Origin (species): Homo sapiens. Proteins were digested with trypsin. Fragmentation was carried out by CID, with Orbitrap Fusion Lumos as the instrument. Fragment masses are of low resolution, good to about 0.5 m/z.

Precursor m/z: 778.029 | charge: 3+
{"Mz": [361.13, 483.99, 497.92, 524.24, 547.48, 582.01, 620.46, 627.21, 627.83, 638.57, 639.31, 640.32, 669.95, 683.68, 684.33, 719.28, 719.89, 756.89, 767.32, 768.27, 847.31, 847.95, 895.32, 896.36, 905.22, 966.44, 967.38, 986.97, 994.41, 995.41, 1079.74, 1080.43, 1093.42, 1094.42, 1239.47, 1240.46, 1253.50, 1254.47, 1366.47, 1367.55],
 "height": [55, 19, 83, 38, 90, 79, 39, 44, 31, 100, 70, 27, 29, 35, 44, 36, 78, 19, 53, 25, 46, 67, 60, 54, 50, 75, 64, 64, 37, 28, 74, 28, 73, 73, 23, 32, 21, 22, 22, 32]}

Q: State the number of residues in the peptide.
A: Residue count: 16.

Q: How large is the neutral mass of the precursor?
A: 2331.065 Da; that is (m/z − 1.00728) times 3.

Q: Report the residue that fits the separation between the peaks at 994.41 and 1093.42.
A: A gap of 99.01 fits valine (V), residue mass 99.07.

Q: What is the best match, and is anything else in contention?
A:
1) [TMT6plex]-VDDC[Carbamidomethyl]QFVC[Carbamidomethyl]IAQQDYWR, probability 99%

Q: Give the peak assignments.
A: 361.13 [y2]; 483.99 [y7²⁺]; 524.24 [y3]; 620.46 [y9²⁺]; 627.21 [b8²⁺]; 639.31 [y4]; 640.32 [y4 isotope]; 669.95 [y10²⁺]; 683.68 [b9²⁺]; 719.28 [b4 or b10²⁺]; 767.32 [y5]; 768.27 [y5 isotope]; 847.31 [b5]; 895.32 [y6]; 905.22 [b13²⁺]; 966.44 [y7]; 994.41 [b6]; 995.41 [b6 isotope]; 1079.74 [b15²⁺]; 1093.42 [b7]; 1239.47 [y9]; 1253.50 [b8]; 1366.47 [b9]

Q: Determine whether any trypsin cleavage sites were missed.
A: Missed sites: 0.

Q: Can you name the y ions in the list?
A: y2, y3, y4, y5, y6, y7, y9 and y10.

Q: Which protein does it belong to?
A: Rap guanine nucleotide exchange factor 6 (RAPGEF6, Q8TEU7), residues 363 to 378.